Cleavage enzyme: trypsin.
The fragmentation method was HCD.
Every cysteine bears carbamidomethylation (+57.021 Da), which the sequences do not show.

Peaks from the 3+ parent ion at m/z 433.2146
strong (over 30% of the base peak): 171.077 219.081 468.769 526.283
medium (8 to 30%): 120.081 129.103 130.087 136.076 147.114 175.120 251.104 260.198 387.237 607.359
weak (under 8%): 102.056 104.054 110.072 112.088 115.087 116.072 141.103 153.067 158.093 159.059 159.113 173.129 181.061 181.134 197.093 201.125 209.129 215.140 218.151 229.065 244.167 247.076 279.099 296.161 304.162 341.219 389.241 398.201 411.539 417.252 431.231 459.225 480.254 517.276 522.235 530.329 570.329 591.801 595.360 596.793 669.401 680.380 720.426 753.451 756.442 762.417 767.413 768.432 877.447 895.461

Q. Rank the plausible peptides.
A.
#1 DMDYSRIIER (0.99)

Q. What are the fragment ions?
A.
102.056	imm. E
104.054	imm. M
112.088	imm. R-17
136.076	imm. Y
158.093	y1-17
175.120	y1
209.129	y3^2+
219.081	a2
229.065	b2-18
247.076	b2
251.104	internal YS
279.099	internal DY
304.162	y2
387.237	y6^2+
417.252	y3
468.769	y7^2+
517.276	y8-18^2+
522.235	internal DYSR
526.283	y8^2+
530.329	y4
591.801	y9^2+
669.401	y5-17
756.442	y6-17

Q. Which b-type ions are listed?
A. b2.

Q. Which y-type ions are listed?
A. y1, y2, y3, y4, y6, y7, y8 and y9.